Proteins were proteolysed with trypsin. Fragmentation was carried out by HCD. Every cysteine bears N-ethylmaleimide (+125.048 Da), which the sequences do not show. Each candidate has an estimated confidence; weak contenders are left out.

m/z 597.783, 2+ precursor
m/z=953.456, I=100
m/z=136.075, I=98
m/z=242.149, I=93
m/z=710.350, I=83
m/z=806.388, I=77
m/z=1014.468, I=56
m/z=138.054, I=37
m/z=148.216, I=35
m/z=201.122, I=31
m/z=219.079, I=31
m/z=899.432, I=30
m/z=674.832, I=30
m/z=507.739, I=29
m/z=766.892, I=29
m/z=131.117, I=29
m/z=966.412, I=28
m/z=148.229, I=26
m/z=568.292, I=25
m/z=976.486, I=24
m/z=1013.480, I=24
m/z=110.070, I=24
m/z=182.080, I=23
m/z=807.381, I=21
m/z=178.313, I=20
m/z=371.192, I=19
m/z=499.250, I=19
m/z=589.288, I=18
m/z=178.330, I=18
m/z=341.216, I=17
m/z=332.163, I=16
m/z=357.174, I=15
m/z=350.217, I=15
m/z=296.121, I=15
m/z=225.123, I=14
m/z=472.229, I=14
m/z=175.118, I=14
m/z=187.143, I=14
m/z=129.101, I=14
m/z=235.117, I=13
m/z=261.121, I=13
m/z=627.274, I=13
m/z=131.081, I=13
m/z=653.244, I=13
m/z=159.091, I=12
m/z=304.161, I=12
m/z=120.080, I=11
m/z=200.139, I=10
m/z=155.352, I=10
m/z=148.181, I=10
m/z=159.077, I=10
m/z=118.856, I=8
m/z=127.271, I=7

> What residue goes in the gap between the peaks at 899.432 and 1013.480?
The distance between the peaks is 114.048, which fits the residue mass of asparagine (N), 114.043.

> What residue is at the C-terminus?
Tyrosine [Y].

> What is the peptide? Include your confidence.
AM[+15.9949]LVHPYANY
Estimated confidence: almost certain

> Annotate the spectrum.
182.080 y(1) | 296.121 y(2) | 627.274 y(5) | 976.486 y(8) | 219.079 b(2) | 332.163 b(3) | 568.292 b(5) | 899.432 b(8) | 1013.480 b(9) | 350.217 LVH internal | 110.070 H immonium | 136.075 Y immonium

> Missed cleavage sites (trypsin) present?
Missed sites: 0.